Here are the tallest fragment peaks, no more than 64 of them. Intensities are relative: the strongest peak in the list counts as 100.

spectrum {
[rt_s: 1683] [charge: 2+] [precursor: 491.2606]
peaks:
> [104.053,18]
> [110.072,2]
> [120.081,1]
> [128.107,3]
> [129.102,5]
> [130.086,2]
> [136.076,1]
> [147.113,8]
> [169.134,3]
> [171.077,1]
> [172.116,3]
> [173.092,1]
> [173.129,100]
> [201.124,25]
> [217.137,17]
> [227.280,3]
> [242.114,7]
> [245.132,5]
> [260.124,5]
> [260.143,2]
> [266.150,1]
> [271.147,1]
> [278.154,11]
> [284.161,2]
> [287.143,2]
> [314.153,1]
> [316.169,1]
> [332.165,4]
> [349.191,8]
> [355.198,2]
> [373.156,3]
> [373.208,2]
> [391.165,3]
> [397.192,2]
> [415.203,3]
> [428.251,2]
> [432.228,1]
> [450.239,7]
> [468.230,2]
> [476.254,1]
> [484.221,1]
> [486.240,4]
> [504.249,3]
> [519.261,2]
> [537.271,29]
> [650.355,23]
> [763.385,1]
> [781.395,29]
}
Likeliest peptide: SLMISTAMK
P(correct): 99%
Formula: C41H76N10O13S2
Error: +3.2 ppm
Bond coverage: 7 of 8
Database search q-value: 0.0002
Observed mass: 980.507 Da
Termini: one end was not made by the enzyme
Residues the ladder does not order: S1-L2
Fragment annotation:
  104.053 M immonium
  129.102 y1-H2O
  130.086 y1-NH3
  147.113 y1
  173.092 int. TA
  173.129 a2
  201.124 b2
  217.137 int. LM-CO
  242.114 int. STA-H2O
  245.132 int. LM
  260.124 int. STA
  260.143 y2-H2O
  278.154 y2
  314.153 b3-H2O
  332.165 b3
  349.191 y3
  373.208 int. ISTA
  391.165 int. STAM
  432.228 y4-H2O
  450.239 y4
  519.261 y5-H2O
  537.271 y5
  650.355 y6
  763.385 y7-H2O
  781.395 y7

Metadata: Proteins were subjected to digestion with trypsin. The experiment used HCD for fragmentation.